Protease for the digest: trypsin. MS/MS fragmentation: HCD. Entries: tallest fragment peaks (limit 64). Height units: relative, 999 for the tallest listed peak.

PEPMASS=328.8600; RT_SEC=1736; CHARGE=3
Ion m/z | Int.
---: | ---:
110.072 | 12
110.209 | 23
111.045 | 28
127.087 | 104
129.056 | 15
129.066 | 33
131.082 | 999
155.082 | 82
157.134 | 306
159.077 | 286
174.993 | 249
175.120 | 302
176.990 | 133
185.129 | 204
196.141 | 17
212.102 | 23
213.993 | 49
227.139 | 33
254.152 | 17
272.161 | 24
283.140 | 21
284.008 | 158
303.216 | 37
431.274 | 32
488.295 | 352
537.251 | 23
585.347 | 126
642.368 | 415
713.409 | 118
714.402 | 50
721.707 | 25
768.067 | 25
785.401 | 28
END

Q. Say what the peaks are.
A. 127.087 -> int GP-CO | 129.066 -> int AG | 131.082 -> a2 | 155.082 -> int GP | 157.134 -> int AL-CO | 159.077 -> b2 | 175.120 -> y1 | 185.129 -> int AL | 212.102 -> int GPG | 254.152 -> b3-H2O | 272.161 -> b3 | 283.140 -> int PGQ | 303.216 -> y2 | 431.274 -> y3 | 488.295 -> y4 | 585.347 -> y5 | 642.368 -> y6 | 713.409 -> y7

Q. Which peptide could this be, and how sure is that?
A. SALAGPGQKR (prob. 0.99)

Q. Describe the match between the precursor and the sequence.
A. The calculated value is m/z 328.8577, and the resulting error is +7.0 ppm.